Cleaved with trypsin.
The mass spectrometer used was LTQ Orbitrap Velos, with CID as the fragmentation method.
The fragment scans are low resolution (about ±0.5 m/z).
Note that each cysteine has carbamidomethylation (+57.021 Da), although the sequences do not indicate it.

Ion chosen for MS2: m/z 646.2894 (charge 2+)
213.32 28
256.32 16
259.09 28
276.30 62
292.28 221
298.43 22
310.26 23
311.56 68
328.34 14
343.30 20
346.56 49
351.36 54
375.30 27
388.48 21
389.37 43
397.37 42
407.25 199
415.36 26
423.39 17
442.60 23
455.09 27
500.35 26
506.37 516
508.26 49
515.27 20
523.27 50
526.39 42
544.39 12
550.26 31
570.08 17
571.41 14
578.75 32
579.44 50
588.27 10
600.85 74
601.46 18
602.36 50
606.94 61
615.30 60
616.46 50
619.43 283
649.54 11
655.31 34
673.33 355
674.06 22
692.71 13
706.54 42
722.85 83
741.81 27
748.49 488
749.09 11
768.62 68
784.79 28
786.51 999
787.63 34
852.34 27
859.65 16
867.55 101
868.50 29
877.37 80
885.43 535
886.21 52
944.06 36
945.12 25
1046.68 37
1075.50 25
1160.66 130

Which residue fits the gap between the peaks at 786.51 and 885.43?
Gap of 98.92 observed, consistent with residue mass 99.07 for valine (V).

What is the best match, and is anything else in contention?
1) SEPTEEIVDCI | 0.99

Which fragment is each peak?
292.28 (y2); 397.37 (b4-H2O); 407.25 (y3); 415.36 (b4); 506.37 (y4); 526.39 (b5-H2O); 544.39 (b5); 601.46 (y5-H2O); 619.43 (y5); 655.31 (b6-H2O); 673.33 (b6); 748.49 (y6); 786.51 (b7); 787.63 (b7 13C); 867.55 (b8-H2O); 868.50 (b8-H2O 13C); 877.37 (y7); 885.43 (b8); 1160.66 (b10)

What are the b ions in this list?
b4, b5, b6, b7, b8 and b10.

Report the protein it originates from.
N(4)-(Beta-N-acetylglucosaminyl)-L-asparaginase (A0A8D0JBE0), residues 333 to 343; the same sequence is also encoded elsewhere (other genes: 3).